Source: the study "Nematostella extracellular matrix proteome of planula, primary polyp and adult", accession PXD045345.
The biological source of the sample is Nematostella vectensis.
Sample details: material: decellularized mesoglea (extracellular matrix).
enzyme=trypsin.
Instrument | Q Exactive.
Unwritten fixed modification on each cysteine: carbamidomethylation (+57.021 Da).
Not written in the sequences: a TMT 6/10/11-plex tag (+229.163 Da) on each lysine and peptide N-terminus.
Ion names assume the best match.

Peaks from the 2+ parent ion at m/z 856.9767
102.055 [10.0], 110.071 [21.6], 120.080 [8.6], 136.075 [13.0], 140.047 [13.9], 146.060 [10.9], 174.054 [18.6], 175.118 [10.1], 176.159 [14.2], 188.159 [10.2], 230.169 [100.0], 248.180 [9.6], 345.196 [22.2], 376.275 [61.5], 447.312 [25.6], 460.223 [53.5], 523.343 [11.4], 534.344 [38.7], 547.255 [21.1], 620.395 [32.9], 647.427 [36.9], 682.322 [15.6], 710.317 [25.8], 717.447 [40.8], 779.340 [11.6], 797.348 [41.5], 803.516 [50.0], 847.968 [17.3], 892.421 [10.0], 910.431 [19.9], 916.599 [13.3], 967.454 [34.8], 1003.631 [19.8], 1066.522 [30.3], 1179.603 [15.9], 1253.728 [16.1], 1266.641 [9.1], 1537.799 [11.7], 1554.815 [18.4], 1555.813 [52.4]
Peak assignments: Imm-Y (136.075), cleaved tag (230.169), b1 (345.196), y1 (376.275), y2 (447.312), b2 (460.223), y3 (534.344), b3 (547.255), y4 (647.427), a4 (682.322), b4 (710.317), b5-H2O (779.340), b5 (797.348), y6 (803.516), precursor-H2O++ (847.968), b6-H2O (892.421), b6 (910.431), y7 (916.599), b7 (967.454), y8 (1003.631), b8 (1066.522), b9 (1179.603), y10 (1253.728), b10 (1266.641)
Hits:
1. DDSYSIGVLSAK (0.99)
Molecular formula: C70[13C]8H127N15[15N]2O25; Theoretical neutral mass: 1711.9398 Da; Explained intensity: 70%; Bonds covered: 11 of 11; Protein's organism: Nematostella vectensis